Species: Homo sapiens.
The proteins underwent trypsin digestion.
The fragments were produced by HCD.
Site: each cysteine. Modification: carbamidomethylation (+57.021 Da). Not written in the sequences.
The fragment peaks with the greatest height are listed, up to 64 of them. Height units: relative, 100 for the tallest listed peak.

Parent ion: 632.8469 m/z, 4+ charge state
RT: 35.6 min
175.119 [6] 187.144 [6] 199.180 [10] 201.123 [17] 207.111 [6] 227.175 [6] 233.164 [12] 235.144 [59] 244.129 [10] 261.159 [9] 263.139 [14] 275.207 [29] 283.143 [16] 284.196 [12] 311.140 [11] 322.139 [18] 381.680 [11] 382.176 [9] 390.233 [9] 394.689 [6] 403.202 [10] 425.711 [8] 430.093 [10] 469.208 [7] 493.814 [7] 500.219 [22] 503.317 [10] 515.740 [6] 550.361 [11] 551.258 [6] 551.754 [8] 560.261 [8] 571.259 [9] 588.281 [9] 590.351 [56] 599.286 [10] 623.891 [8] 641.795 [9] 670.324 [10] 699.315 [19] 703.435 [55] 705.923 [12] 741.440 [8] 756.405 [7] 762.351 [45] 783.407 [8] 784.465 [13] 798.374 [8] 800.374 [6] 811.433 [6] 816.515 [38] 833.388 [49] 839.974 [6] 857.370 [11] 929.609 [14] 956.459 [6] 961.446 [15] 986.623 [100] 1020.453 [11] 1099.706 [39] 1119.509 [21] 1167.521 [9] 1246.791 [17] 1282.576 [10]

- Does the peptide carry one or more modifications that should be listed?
  None to report.

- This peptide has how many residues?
  Peptide length = 22 residues.

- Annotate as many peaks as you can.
  275.21 y2+ +KK, 390.23 y3+ +D, 503.32 y4+ +L, 590.35 y5+ +S, 703.44 y6+ +I, 816.52 y7+ +L, 929.61 y8+ +L, 986.62 y9+ +G, 493.81 y9++, 1099.71 y10+ +I, 550.36 y10++, 623.89 y11++ +F, 784.47 y14++ +SAY, 263.14 b2+ +YV, 762.35 b6+, 381.68 b6++, 833.39 b7+ +A, 961.45 b8+ +Q, 1119.51 b10+ +SA, 560.26 b10++, 1282.58 b11+ +Y, 641.80 b11++, 800.37 b14++ +FIG, 839.97 y15-NH3++, 515.74 b9-H2O++, 551.26 b10-H2O++, 551.75 b10-NH3++, 235.14 a2+, 199.18 internal-LL-CO, 201.12 internal-IS, 227.18 internal-LL, 233.16 internal-FI-CO, 244.13 internal-DK, 261.16 internal-FI, 283.14 internal-YF-CO, 284.20 internal-IGL, 311.14 internal-YF, 322.14 internal-SAY, 382.18 internal-AYF, 469.21 internal-SAYF, 500.22 internal-NRND

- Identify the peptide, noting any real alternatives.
  YVNRNDAQSAYFIGLLISLDKK, 0.99

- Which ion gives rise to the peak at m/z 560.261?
  You are looking at b10++ at m/z 560.261, which corresponds to the first 10 residues (YVNRNDAQSA), charge 2+.